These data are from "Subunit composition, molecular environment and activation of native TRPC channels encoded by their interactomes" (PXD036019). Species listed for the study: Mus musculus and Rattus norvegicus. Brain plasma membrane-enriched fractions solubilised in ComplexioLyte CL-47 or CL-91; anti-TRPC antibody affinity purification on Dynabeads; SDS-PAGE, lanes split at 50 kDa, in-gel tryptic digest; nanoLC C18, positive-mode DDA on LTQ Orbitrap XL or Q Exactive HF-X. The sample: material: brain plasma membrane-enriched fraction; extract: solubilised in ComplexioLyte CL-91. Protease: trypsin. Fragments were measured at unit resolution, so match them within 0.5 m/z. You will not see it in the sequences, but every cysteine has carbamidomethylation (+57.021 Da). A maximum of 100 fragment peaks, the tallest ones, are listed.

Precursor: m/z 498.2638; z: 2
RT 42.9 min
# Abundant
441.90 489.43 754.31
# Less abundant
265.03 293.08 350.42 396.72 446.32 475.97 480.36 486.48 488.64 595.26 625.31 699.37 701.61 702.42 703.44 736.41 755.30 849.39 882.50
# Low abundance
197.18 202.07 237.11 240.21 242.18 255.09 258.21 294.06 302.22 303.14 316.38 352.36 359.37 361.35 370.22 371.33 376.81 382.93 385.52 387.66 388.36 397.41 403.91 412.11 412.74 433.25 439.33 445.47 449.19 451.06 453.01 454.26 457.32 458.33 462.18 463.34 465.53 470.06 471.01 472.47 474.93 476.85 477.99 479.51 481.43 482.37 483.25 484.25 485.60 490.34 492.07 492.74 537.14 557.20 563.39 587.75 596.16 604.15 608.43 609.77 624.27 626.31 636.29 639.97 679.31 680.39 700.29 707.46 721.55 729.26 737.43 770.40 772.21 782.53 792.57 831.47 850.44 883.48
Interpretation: IKEWYEK (fair)
Precursor neutral mass: 994.513 Da
Fragment assignments: b2 (242.18); y6 2+ (441.90); precursor-H2O 2+ (489.43); b4 (557.20); y4 (625.31); y4 iso1 (626.31); b5-H2O (702.42); b5-H2O iso1 (703.44); y5-H2O (736.41); y5-H2O iso1 (737.43); y5 (754.31); y5 iso1 (755.30); b6 (849.39); b6 iso1 (850.44); y6 (882.50); y6 iso1 (883.48)